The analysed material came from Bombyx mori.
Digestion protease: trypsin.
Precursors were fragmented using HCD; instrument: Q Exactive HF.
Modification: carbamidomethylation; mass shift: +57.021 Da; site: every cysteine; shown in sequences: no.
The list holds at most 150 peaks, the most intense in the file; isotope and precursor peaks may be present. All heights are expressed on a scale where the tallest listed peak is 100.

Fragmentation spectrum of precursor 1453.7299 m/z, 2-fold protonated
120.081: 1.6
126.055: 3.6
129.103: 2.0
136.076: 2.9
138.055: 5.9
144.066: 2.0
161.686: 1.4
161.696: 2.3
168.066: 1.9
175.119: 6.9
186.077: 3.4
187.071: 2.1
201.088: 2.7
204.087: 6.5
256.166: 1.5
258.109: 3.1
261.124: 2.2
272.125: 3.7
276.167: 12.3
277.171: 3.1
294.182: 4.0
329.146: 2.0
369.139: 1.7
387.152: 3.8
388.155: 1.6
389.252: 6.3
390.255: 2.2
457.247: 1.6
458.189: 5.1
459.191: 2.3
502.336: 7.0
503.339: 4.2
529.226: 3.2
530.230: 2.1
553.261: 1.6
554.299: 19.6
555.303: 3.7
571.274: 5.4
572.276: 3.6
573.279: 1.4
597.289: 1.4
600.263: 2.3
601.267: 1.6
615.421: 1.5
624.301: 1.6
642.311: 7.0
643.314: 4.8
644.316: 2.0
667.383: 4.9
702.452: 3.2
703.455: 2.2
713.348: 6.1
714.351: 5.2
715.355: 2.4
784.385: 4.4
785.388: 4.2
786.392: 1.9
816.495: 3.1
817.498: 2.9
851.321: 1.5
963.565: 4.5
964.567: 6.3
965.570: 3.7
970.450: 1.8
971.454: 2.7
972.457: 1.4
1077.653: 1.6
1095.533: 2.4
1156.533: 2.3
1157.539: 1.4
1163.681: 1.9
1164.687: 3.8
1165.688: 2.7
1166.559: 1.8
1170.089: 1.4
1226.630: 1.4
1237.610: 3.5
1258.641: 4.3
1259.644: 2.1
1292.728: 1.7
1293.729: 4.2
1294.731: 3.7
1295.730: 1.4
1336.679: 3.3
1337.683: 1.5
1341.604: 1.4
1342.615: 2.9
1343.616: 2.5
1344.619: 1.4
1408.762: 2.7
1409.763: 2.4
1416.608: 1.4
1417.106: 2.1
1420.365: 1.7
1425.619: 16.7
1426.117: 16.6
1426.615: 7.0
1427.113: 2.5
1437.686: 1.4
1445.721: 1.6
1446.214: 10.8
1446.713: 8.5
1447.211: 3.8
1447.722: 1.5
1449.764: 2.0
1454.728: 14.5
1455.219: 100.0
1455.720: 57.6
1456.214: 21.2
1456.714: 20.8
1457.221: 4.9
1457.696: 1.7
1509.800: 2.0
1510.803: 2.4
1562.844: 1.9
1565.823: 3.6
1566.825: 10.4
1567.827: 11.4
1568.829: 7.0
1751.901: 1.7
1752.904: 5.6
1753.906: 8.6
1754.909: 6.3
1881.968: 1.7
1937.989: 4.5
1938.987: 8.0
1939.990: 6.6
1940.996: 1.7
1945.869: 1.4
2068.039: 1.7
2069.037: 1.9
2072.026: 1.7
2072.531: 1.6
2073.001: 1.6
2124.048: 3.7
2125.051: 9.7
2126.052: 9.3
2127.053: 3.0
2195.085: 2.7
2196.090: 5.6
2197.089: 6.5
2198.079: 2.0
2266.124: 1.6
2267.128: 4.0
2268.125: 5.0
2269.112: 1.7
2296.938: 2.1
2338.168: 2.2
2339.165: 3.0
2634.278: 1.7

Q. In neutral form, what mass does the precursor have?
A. First m/z − 1.00728, then × 2: 2905.445 Da.

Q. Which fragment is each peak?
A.
175.119,y1
276.167,y2
389.252,y3
502.336,y4
615.421,y5
702.452,y6
816.495,y7
963.565,y8
1163.681,y10
1292.728,y11
1565.823,y14
1751.901,y15
187.071,b2
258.109,b3
387.152,b4
458.189,b5
571.274,b6
642.311,b7
713.348,b8
784.385,b9
970.450,b11
1341.604,b14
369.139,b4-H2O
553.261,b6-H2O
624.301,b7-H2O
256.166,int. ALA
272.125,int. AEA
329.146,int. AAGE
120.081,immonium F
277.171,y2+i
388.155,b4+i
390.255,y3+i
459.191,b5+i
503.339,y4+i
572.276,b6+i
573.279,b6+2i
643.314,b7+i
644.316,b7+2i
703.455,y6+i
714.351,b8+i
715.355,b8+2i
785.388,b9+i
786.392,b9+2i
817.498,y7+i

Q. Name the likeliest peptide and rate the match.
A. {"ADAEALAAAGEGQWGTDESIFNSILITR": "99%"}

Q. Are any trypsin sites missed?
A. Count: 0.

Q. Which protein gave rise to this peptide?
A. Annexin (692381, Q9NL61), residues 180 to 207 (other genes whose proteins hold it: 1).